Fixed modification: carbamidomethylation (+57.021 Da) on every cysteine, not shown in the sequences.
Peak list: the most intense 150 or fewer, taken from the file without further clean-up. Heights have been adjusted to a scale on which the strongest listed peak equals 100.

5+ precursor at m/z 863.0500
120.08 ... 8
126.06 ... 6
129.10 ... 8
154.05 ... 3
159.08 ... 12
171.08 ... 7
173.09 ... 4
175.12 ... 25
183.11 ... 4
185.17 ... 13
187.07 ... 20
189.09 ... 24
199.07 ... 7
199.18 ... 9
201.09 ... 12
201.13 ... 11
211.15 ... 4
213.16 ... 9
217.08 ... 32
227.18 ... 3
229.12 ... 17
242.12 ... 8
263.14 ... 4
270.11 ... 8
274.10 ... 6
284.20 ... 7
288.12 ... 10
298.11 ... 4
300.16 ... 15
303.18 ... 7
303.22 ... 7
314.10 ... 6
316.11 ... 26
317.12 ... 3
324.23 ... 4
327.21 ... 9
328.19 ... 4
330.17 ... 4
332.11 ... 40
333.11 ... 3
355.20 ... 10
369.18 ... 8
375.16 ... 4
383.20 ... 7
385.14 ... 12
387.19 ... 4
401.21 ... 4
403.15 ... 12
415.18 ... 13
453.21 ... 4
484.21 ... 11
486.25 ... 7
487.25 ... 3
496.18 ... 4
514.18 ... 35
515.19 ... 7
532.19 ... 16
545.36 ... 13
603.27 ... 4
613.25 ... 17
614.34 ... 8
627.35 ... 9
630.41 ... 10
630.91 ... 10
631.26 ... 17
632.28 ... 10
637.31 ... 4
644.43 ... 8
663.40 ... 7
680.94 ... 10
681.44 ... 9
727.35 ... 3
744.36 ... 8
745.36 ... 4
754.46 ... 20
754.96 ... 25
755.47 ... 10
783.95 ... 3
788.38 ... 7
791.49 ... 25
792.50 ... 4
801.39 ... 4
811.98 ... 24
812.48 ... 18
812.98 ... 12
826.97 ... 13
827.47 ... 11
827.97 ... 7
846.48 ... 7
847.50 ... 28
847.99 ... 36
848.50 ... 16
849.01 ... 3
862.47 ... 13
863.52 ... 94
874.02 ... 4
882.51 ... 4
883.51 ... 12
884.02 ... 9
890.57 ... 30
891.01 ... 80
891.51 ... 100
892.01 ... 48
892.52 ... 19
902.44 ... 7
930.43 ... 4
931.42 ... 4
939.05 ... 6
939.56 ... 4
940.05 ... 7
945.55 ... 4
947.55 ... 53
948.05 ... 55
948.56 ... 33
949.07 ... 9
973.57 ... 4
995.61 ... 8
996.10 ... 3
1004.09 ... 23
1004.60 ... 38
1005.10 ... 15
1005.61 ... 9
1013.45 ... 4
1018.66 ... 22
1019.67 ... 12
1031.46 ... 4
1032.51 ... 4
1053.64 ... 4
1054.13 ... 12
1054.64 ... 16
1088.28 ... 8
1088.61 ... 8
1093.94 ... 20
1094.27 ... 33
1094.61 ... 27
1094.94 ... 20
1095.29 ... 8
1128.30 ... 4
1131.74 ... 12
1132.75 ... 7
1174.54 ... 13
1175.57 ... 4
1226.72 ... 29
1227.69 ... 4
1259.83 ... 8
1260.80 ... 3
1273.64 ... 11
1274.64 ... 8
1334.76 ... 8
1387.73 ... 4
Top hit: SEDAEVLDATPSGIMKTDN[Deamidated]TEVLLSADFTGAIKVFVNKRK (prob. 80%) / SEDAEVLDATPSGIMKTDNTEVLLSADFTGAIKVFVNKRK picked at isotope +1 (prob. 15%)
The 1 Da shift has two readings: isotope or deamidation.
Protein: WD repeat-containing protein 44 (WDR44, Q5JSH3) | Location: 871-910
Interpreted peaks (best match): 120.08 -> Imm-F; 129.10 -> y(1)-H2O; 159.08 -> internal SA; 173.09 -> internal AT; 183.11 -> internal LS-H2O; 185.17 -> internal VL-CO; 187.07 -> internal DA; 189.09 -> a(2); 199.07 -> b(2)-H2O; 199.18 -> internal LL-CO; 201.09 -> internal AE; 201.13 -> internal LS; 213.16 -> internal VL; 217.08 -> b(2); 227.18 -> internal LL; 229.12 -> internal EV; 242.12 -> internal PSG; 270.11 -> internal DAT-H2O; 274.10 -> internal SAD; 288.12 -> internal DAT; 298.11 -> internal EDA-H2O; 300.16 -> internal AEV; 303.22 -> y(2); 314.10 -> b(3)-H2O; 316.11 -> internal EDA; 317.12 -> internal EDA iso1; 328.19 -> internal VLD; 330.17 -> internal TEV; 332.11 -> b(3); 333.11 -> b(3) iso1; 355.20 -> internal PSGI; 375.16 -> a(4); 385.14 -> b(4)-H2O; 387.19 -> internal LSAD; 401.21 -> internal LDAT; 403.15 -> b(4); 415.18 -> internal DAEV; 514.18 -> b(5)-H2O; 515.19 -> b(5)-H2O iso1; 532.19 -> b(5); 545.36 -> y(4); 613.25 -> b(6)-H2O; 614.34 -> internal PSGIMK; 630.41 -> y(11) 2+; 630.91 -> y(11) 2+ iso1; 631.26 -> b(6); 644.43 -> y(5); 680.94 -> y(12) 2+; 681.44 -> y(12) 2+ iso1; 744.36 -> b(7); 745.36 -> b(7) iso1; 754.46 -> y(13) 2+; 754.96 -> y(13) 2+ iso1; 791.49 -> y(6); 792.50 -> y(6) iso1; 811.98 -> y(14) 2+; 812.48 -> y(14) 2+ iso1; 812.98 -> y(14) 2+ iso2; 847.50 -> y(15) 2+; 847.99 -> y(15) 2+ iso1; 848.50 -> y(15) 2+ iso2; 849.01 -> y(15) 2+ iso3; 882.51 -> y(16)-NH3 2+; 890.57 -> y(7); 891.01 -> y(16) 2+; 891.51 -> y(16) 2+ iso1; 892.01 -> y(16) 2+ iso2; 892.52 -> y(16) 2+ iso3; 939.05 -> y(17)-NH3 2+; 939.56 -> y(17)-NH3 2+ iso1; 940.05 -> y(17)-NH3 2+ iso2; 947.55 -> y(17) 2+; 948.05 -> y(17) 2+ iso1; 948.56 -> y(17) 2+ iso2; 1004.09 -> y(18) 2+; 1004.60 -> y(18) 2+ iso1; 1005.10 -> y(18) 2+ iso2; 1005.61 -> y(18) 2+ iso3; 1013.45 -> b(10)-H2O; 1018.66 -> y(8); 1031.46 -> b(10); 1053.64 -> y(19) 2+; 1131.74 -> y(9); 1132.75 -> y(9) iso1

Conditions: Species of origin: Homo sapiens. Proteolysis was carried out with trypsin. MS2 fragmentation method: HCD.